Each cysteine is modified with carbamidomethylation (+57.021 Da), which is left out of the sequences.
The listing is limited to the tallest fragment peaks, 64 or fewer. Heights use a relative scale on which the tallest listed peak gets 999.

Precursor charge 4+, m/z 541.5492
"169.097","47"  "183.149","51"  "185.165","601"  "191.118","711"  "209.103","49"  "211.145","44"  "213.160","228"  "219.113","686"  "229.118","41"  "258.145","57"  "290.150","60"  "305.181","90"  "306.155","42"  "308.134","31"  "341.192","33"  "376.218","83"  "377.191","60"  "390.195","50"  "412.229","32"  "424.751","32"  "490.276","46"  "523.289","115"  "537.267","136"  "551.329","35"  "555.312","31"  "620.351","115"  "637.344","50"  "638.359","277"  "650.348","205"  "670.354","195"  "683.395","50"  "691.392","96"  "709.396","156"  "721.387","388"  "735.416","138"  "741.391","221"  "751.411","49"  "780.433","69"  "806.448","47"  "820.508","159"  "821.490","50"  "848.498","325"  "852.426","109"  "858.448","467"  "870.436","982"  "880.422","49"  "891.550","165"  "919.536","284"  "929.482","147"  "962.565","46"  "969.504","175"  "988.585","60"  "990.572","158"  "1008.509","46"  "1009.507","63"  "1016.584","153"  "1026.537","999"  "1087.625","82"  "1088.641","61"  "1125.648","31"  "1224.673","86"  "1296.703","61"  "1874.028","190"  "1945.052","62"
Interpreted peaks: y3 +NEK = 390.195, y4 +F = 537.267, y5 +L = 650.348, y6 +A = 721.387, y7 +H = 858.448, y8 +A = 929.482, y9 +P = 1026.537, y17 = 1874.028, y18 +A = 1945.052, b2 +FA = 219.113, b3 +A = 290.150, y2-H2O = 258.145, y9-NH3 = 1009.507, b8-NH3(2+) = 412.229, a2 = 191.118, internal AP = 169.097, internal PL-CO = 183.149, internal AH = 209.103, internal PL = 211.145, internal PAH = 306.155, internal PSR = 341.192, internal PAHA = 377.191, internal PAHAL = 490.276, internal PSRPL = 551.329, internal PAHALF = 637.344, internal PSRPLS = 638.359
Candidate: FAAPSRPLSPLPAHALFNEK (probable, 90%)
Modifications: none
Formula: C101H155N27O26
Monoisotopic mass: 2162.1637 Da
Precursor error: +1.9 ppm
From protein: ATP citrate synthase (acl1, A0A8S8ZNB4)
Protein positions: 37-56
Order not shown by the fragments: F1-A2, P4-L11, N18-K20
Further peaks fit a co-eluting peptide: IVEAFFATGK/2 at m/z 541.80, with b2 = 213.160, y3 = 305.181, y4 = 376.218, y5 = 523.289, y6 = 670.354, y7 = 741.391, y8 = 870.436, y9 = 969.504

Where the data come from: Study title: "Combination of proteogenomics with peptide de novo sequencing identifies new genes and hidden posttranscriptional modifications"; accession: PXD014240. Species: Sordaria macrospora. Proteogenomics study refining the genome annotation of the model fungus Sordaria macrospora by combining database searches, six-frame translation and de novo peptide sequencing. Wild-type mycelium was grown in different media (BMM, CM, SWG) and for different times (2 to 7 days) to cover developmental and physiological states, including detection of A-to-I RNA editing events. Recorded for this sample: strain: R19027 (wild type); genotype: wild type; genome: PRJNA391581; material: mycelium; time: 7 days; medium: BMM liquid medium; method: trypsin digestion, pH 8. Protease for the digest: trypsin.